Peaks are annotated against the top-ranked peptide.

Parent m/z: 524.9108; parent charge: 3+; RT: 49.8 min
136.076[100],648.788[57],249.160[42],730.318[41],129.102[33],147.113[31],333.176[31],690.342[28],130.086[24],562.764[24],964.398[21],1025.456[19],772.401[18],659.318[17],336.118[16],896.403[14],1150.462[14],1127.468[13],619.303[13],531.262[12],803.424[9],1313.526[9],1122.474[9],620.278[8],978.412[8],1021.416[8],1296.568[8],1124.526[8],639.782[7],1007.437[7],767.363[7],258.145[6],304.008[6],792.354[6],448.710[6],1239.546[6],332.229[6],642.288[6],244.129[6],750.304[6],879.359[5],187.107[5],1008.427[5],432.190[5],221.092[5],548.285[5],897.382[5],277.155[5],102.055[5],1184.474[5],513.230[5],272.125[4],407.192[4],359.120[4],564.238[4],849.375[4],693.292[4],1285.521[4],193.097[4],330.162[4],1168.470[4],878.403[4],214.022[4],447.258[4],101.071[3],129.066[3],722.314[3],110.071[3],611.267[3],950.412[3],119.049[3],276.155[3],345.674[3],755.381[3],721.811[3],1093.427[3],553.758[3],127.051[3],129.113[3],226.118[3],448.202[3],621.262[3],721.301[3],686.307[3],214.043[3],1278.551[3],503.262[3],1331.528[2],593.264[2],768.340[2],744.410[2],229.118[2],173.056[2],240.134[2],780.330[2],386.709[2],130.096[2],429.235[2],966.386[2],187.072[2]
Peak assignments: {"147.113": "y1 +K", "276.155": "y2 +E", "333.176": "y3 +G", "448.202": "y4 +D", "611.267": "y5 +Y", "767.363": "y6 +R", "896.403": "y7 +E", "448.710": "y7++", "1025.456": "y8 +E", "513.230": "y8++", "1124.526": "y9 +V", "562.764": "y9++", "1239.546": "y10 +D", "620.278": "y10++", "1296.568": "y11 +G", "648.788": "y11++", "730.318": "y12++ +Y", "277.155": "b2 +IY", "129.102": "y1-H2O", "130.086": "y1-NH3", "258.145": "y2-H2O", "878.403": "y7-H2O", "1007.437": "y8-H2O", "1008.427": "y8-NH3", "553.758": "y9-H2O++", "1278.551": "y11-H2O", "639.782": "y11-H2O++", "721.811": "y12-NH3++", "249.160": "a2", "173.056": "internal GD", "187.072": "internal GE", "193.097": "internal YG-CO", "221.092": "internal YG", "229.118": "internal VE", "272.125": "internal GDV", "336.118": "internal YGD", "564.238": "internal ERYD", "102.055": "imm(E)", "129.113": "imm(R)", "136.076": "imm(Y)", "722.314": "y12-NH3++ isotope"}
Call: IYGDVEERYDGEK
Reliability: 99%
Alternatives: none
Mods: none
Formula: C68H101N17O26
Mass error: +0.1 ppm
Share of listed intensity explained: 62%
Bonds covered: 12 of 12
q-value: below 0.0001
From protein: histidine kinase (cheA, A0AAI8QHY6)
Residues: 278-290
Protein's organism: Helicobacter cinaedi
Measured neutral mass: 1571.711 Da
Order not shown by the fragments: none
Likely interfering peptide: KGDMVQIIAGDDKGK, 3+, precursor 525.61. Ions: y3 332.229, b4 432.190, y4 447.258, b5 531.262, y6 619.303, b6 659.318, y7 690.342, b7 772.401, y8 803.424

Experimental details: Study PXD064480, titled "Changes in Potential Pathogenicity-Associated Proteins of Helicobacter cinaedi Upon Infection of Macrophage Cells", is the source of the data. The sample is from Helicobacter cinaedi CCUG 18818 = ATCC BAA-847. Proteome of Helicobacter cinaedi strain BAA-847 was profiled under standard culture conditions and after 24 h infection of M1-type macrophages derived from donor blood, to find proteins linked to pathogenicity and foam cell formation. The sample: strain: ATCC BAA-847. Proteins were proteolysed with trypsin. The instrument used was Q Exactive HF.